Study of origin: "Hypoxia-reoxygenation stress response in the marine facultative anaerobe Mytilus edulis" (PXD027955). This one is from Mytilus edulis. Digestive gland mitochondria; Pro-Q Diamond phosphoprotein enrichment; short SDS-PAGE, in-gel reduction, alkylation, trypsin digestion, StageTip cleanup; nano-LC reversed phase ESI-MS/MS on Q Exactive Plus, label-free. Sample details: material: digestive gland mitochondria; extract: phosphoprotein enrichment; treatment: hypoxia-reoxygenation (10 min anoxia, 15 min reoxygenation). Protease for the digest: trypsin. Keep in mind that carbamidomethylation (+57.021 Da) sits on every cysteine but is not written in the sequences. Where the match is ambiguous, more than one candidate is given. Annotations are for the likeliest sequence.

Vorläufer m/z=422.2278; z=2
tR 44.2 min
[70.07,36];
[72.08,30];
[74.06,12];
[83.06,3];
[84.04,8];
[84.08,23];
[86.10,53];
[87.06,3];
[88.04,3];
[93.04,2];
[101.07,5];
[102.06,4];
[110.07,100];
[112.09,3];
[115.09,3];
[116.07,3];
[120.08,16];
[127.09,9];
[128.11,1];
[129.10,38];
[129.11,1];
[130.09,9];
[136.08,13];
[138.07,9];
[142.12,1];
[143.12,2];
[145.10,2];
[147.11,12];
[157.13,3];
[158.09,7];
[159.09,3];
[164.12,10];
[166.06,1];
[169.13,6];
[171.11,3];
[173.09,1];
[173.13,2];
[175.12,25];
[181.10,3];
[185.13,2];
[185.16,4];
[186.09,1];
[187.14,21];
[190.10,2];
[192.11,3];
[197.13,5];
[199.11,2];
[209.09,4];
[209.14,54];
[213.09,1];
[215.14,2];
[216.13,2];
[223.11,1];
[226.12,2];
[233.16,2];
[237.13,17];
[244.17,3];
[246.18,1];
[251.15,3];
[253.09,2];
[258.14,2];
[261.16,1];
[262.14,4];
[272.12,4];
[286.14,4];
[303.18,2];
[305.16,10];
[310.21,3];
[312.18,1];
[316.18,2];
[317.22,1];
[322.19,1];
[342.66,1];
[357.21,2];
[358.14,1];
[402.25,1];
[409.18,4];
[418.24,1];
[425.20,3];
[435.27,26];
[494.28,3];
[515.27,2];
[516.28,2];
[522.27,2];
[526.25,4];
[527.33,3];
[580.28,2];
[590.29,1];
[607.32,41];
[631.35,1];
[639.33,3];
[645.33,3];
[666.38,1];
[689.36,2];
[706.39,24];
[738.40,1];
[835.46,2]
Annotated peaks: 175.12 [y1+] | 322.19 [y2+] | 435.27 [y3+] | 607.32 [y5+] | 706.39 [y6+] | 237.13 [b2+] | 409.18 [b4+] | 522.27 [b5+] | 158.09 [y1-NH3+] | 305.16 [y2-NH3+] | 590.29 [y5-NH3+] | 689.36 [y6-NH3+] | 209.14 [a2+] | 233.16 [internal-IF-CO] | 261.16 [internal-IF] | 272.12 [internal-VGD] | 286.14 [internal-GDI] | 72.08 [imm V] | 86.10 [imm L/I] | 88.04 [imm D] | 110.07 [imm H] | 112.09 [imm R-NH3] | 120.08 [imm F] | 129.11 [imm R]
Proposed peptide: HVGDIFR, probability 0.99
Modifications: none; Chemical formula: C38H58N12O10; Error: +1.4 ppm; Matched intensity: 55%; Bonds covered: 5 of 6; Order taken from the database: G3-D4